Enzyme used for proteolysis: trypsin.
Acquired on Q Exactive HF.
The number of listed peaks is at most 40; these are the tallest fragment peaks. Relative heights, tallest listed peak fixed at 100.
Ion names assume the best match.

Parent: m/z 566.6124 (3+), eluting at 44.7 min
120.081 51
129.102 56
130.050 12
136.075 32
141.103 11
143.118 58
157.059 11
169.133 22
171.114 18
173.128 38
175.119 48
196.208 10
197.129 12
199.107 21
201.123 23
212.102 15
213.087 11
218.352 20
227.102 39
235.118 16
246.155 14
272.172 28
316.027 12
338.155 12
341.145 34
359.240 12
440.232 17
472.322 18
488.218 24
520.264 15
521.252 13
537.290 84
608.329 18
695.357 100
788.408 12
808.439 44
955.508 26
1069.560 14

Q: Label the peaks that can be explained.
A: 695.357 = y(6), 537.290 = y(4), 120.081 = imm(F), 175.119 = y(1), 808.439 = y(7), 227.102 = PE internal, 173.128 = a(2), 341.145 = PEN internal, 955.508 = y(8), 201.123 = b(2), 199.107 = PE-CO internal, 608.329 = y(5), 440.232 = y(3), 235.118 = PH internal, 520.264 = y(4)-NH3, 1069.560 = y(9), 213.087 = DP internal

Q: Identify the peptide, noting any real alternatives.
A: {"ISSDPENFLSAPHQR": "very high, 99%"}

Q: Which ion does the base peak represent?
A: At m/z 695.357: y(6), corresponding to the last 6 residues (SAPHQR), charge 1+.

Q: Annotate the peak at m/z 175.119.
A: The peak at m/z 175.119 belongs to y(1), i.e. the last residue (R), charge 1+.